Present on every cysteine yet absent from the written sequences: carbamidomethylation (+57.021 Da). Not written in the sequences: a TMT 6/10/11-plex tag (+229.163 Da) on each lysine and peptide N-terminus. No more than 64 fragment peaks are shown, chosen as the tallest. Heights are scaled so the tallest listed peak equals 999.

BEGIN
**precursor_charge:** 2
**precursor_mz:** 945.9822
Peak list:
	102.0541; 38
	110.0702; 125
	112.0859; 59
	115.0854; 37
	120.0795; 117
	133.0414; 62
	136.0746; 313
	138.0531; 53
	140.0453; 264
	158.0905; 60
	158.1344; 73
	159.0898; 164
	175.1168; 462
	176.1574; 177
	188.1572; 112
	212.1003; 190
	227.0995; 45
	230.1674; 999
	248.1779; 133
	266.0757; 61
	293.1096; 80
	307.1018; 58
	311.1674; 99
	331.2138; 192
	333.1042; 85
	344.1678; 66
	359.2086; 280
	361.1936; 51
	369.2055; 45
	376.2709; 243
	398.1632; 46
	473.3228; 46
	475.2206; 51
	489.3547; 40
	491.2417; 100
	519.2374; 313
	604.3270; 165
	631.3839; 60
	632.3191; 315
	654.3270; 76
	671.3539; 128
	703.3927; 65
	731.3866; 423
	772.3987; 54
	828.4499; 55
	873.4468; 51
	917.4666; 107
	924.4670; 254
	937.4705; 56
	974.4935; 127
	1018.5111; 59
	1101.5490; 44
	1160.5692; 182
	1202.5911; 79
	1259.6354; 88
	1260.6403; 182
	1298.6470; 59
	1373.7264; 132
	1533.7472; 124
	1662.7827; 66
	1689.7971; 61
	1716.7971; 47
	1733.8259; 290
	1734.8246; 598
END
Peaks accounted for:
imm. E	102.05
imm. R-NH3	112.09
imm. C(cam)	133.04
y1-NH3	158.09
imm. W	159.09
y1	175.12
whole tag	230.17
int. PNV	311.17
a1	331.21
y2-NH3	344.17
b1	359.21
y2	361.19
a2	491.24
b2	519.24
a3	604.33
b3	632.32
y5-NH3	654.33
y5	671.35
a4	703.39
b4	731.39
y6	772.40
y7	873.45
b5	917.47
precursor-NH3++	937.47
y8	974.49
b6	1018.51
b7-H2O	1101.55
y9	1160.57
b8-H2O	1202.59
y10	1259.64
Peptide: ECLVWTTTPNVWR (99%)
PTMs: only the fixed ones | Calculated mass: 1889.9661 Da | Error: -8.6 ppm | Matched intensity: 53% | Backbone bonds with an ion: 10 of 12 | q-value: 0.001 | Protein: GH18 domain-containing protein (NEMVEDRAFT_v1g171613, A7SKK4) | Observed mass: 1889.950 Da | Residues whose order the peaks leave open: P9-V11

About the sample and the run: Species sampled: Nematostella vectensis. Protease used: trypsin. Instrument for these spectra: Q Exactive.